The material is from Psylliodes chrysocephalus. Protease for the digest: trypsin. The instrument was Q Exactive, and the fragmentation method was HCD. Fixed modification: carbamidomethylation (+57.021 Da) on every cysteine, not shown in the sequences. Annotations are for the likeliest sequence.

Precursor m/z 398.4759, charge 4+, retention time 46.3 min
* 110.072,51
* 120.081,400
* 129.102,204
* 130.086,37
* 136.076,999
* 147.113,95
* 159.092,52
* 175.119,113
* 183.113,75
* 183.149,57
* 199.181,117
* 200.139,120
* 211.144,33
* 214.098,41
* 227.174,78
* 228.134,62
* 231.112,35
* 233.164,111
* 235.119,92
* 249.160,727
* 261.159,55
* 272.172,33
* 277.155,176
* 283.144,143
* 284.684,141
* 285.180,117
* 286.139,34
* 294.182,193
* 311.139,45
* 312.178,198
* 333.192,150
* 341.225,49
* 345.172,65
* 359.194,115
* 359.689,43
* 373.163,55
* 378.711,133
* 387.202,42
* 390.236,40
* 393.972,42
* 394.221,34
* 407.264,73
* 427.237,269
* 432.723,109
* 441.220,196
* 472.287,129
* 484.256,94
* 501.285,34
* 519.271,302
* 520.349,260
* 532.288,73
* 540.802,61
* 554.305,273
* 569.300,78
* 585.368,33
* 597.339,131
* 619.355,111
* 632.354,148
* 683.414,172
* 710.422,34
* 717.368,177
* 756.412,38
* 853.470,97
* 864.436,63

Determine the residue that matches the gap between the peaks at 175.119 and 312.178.
The two peaks differ by 137.059; this matches histidine (H), residue mass 137.059.

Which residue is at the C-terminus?
R = arginine.

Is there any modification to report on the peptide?
The answer is no.

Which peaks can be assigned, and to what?
y1 +R = 175.119 | y2 +H = 312.178 | y3 +E = 441.220 | y4 +L = 554.305 | y5 +Y = 717.368 | y6 +F = 864.436 | y6++ = 432.723 | b4 = 501.285 | b3-NH3 = 387.202 | b4-NH3 = 484.256 | b5-NH3 = 597.339 | b6-NH3 = 710.422 | precursor-H2O++++ = 393.972 | precursor-NH3++++ = 394.221 | Imm-H = 110.072 | Imm-F = 120.081 | Imm-Y = 136.076

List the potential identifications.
{"QFKPILFYLEHR": "99%"}